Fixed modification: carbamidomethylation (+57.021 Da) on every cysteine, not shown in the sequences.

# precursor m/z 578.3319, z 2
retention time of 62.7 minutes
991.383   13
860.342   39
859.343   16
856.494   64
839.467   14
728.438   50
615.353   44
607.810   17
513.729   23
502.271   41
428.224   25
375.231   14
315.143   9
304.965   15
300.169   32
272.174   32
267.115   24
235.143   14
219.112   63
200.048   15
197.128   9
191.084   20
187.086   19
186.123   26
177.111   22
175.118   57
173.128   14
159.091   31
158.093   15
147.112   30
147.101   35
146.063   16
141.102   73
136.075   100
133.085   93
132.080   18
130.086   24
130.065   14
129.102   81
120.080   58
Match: LWQLIAQQR, 0.99
Mods: none | Monoisotopic mass: 1154.6560 Da | Explained intensity: 31% | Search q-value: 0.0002 | Source protein: DNA repair protein XRCC3 (Xrcc3, Q9CXE6) | Protein positions: 151-159 | Protein's organism: Mus musculus | Measured neutral mass: 1154.649 Da | Order not shown by the fragments: L1-W2, A6-Q8
Ions assigned:
m/z 158.093: y1-NH3
m/z 159.091: imm(W)
m/z 175.118: y1
m/z 272.174: a2
m/z 300.169: b2
m/z 428.224: b3
m/z 502.271: y4
m/z 615.353: y5
m/z 728.438: y6
m/z 839.467: y7-NH3
m/z 856.494: y7

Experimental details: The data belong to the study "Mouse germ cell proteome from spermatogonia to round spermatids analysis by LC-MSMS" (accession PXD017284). This sample is of Mus musculus origin. Conditions of this sample: material: male germ cells; fraction: fraction 5. The proteins were cleaved with trypsin. Acquisition details: instrument Q Exactive HF, fragmentation HCD.